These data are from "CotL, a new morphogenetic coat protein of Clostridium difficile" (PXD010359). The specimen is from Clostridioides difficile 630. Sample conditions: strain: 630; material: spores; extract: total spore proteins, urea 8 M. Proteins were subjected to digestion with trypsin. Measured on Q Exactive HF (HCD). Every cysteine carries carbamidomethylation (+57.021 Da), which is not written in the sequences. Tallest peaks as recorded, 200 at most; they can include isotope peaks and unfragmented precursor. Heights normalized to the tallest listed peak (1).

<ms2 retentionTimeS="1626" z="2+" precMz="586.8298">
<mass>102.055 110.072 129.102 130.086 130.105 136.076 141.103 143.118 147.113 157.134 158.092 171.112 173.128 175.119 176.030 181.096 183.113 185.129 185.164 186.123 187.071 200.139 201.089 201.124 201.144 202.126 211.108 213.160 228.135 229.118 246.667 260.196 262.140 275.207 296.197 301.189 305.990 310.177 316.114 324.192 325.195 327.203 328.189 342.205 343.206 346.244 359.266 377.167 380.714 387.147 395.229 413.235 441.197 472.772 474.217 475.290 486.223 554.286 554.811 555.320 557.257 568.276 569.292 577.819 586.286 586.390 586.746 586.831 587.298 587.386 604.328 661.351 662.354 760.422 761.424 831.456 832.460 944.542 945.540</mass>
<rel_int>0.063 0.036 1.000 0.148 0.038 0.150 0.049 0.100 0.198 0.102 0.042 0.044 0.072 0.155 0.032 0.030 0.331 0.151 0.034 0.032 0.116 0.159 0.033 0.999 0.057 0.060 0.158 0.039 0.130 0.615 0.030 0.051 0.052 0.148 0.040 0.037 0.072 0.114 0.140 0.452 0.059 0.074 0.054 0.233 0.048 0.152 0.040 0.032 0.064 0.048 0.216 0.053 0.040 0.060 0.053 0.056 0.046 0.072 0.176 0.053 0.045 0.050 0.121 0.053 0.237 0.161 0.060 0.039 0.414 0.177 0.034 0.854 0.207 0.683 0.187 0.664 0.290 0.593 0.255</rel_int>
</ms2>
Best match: EVLAVGEEAKK
Probability correct: 99%
Formula: C51H89N13O18 | Calculated mass: 1171.6449 Da | Share of listed intensity explained: 75% | Backbone bonds with an ion: 9 of 10 | Taxon: Clostridioides difficile | Observed mass: 1171.645 Da | Order not fixed by the main ion series: E1-V2
Peak labels: 102.055: a1, 129.102: y1-H2O, 130.086: y1-NH3, 130.105: y1-H2O iso1, 143.118: int. AV-CO, 147.113: y1, 157.134: int. LA-CO, 171.112: int. AV, 185.129: int. LA, 185.164: int. VL-CO, 187.071: int. GE, 200.139: int. AK, 201.124: a2, 201.144: int. AK iso1, 202.126: a2 iso1, 211.108: b2-H2O, 213.160: int. VL, 228.135: int. AVG, 229.118: b2, 275.207: y2, 316.114: int. GEE, 324.192: b3-H2O, 325.195: b3-H2O iso1, 342.205: b3, 343.206: b3 iso1, 346.244: y3, 380.714: y7++, 395.229: b4-H2O, 413.235: b4, 472.772: y9++, 475.290: y4, 577.819: prec-H2O++, 586.831: prec++, 604.328: y5, 661.351: y6, 662.354: y6 iso1, 760.422: y7, 761.424: y7 iso1, 831.456: y8, 832.460: y8 iso1, 944.542: y9, 945.540: y9 iso1